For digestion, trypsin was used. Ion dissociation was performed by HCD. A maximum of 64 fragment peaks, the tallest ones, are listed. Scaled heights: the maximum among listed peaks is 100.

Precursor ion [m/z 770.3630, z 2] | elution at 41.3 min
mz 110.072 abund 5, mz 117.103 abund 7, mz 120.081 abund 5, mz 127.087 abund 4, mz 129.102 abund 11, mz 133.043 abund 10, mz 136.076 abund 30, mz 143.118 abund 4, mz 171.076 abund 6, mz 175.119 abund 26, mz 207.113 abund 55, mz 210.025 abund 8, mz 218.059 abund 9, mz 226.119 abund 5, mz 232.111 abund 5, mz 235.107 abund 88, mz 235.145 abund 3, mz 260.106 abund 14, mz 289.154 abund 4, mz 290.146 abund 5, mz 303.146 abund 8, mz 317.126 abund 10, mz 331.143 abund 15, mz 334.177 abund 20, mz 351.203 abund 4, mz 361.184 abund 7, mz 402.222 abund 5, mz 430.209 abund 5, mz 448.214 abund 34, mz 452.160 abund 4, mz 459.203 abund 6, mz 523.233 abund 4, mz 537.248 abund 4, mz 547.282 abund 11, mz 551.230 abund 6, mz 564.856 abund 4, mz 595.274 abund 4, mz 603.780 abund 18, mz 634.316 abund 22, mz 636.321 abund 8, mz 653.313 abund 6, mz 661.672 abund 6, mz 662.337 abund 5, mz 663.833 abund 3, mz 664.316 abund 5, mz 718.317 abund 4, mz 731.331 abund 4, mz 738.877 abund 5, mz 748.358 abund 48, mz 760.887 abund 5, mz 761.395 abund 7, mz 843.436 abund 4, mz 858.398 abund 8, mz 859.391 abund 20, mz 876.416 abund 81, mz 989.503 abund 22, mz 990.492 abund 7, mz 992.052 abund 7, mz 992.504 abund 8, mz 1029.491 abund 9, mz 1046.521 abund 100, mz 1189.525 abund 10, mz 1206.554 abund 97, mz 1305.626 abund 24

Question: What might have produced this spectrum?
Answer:
  AYVC(cam)GIQNSVSAN(deam)R [99%]

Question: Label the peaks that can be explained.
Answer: {"175.119": "y1 +R", "290.146": "y2 +N(deam)", "361.184": "y3 +A", "448.214": "y4 +S", "547.282": "y5 +V", "634.316": "y6 +S", "748.358": "y7 +N", "876.416": "y8 +Q", "989.503": "y9 +I", "1046.521": "y10 +G", "1206.554": "y11 +C(cam)", "603.780": "y11^2", "1305.626": "y12 +V", "653.313": "y12^2", "235.107": "b2 +AY", "334.177": "b3 +V", "551.230": "b5 +C(cam)G", "664.316": "b6 +I", "430.209": "y4-18", "731.331": "y7-17", "858.398": "y8-18", "859.391": "y8-17", "1029.491": "y10-17", "1189.525": "y11-17", "595.274": "y11-17^2", "207.113": "a2", "523.233": "a5", "636.321": "a6", "218.059": "int. C(cam)G", "232.111": "int. VC(cam)-28", "260.106": "int. VC(cam)", "317.126": "int. VC(cam)G", "331.143": "int. C(cam)GI", "459.203": "int. C(cam)GIQ", "133.043": "imm. C(cam)", "136.076": "imm. Y"}

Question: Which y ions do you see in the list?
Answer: y1, y2, y3, y4, y5, y6, y7, y8, y9, y10, y11 and y12.

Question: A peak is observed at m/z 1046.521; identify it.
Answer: m/z 1046.521 is labelled y10, which refers to the last 10 residues (GIQNSVSANR), charge 1+.

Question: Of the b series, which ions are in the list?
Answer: b2, b3, b5 and b6.

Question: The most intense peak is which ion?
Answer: Peak m/z 1046.521 -> y10: the last 10 residues (GIQNSVSANR), charge 1+.